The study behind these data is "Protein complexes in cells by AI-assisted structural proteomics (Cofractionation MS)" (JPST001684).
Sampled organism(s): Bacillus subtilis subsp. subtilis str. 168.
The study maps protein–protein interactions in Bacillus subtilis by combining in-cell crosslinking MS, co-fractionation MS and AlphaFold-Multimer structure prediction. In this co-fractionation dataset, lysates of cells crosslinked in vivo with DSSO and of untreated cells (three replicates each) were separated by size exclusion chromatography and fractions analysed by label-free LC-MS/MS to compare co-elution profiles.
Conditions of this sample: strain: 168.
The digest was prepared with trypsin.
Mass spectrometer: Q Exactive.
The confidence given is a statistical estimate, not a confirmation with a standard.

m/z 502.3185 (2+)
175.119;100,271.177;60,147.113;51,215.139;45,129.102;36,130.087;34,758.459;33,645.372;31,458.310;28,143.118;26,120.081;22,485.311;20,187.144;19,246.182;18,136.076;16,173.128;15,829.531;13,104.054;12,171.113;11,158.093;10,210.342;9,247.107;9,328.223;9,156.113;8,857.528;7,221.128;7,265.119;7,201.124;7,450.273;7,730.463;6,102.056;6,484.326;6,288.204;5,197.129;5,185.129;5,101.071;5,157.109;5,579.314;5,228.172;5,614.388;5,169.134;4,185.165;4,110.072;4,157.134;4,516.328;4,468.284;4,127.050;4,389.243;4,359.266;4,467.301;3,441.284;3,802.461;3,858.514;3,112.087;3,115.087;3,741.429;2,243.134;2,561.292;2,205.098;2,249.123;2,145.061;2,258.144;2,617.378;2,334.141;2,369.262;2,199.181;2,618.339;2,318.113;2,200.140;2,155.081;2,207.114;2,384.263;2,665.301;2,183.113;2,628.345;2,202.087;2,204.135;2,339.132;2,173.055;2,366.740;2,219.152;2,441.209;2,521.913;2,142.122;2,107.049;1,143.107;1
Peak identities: [(102.056, "immonium E"), (112.087, "immonium R-NH3"), (120.081, "immonium F"), (129.102, "y1-H2O"), (130.087, "y1-NH3"), (147.113, "y1"), (228.172, "y2-H2O"), (246.182, "y2"), (359.266, "y3"), (369.262, "b3"), (516.328, "b4"), (617.378, "a5"), (628.345, "b5-NH3"), (645.372, "b5"), (730.463, "a6"), (741.429, "b6-NH3"), (758.459, "b6"), (829.531, "a7"), (857.528, "b7")]
Peptide call: RVIFELVK
Chance of being right: 0.98
Calculated mass: 1002.6226 Da; Precursor error: -0.2 ppm; Intensity explained: 34%; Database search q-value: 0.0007; From protein: Maltose phosphorylase (mdxK, O06993); Protein positions: 724-731; Measured neutral mass: 1002.622 Da; Residues the ladder does not order: R1-I3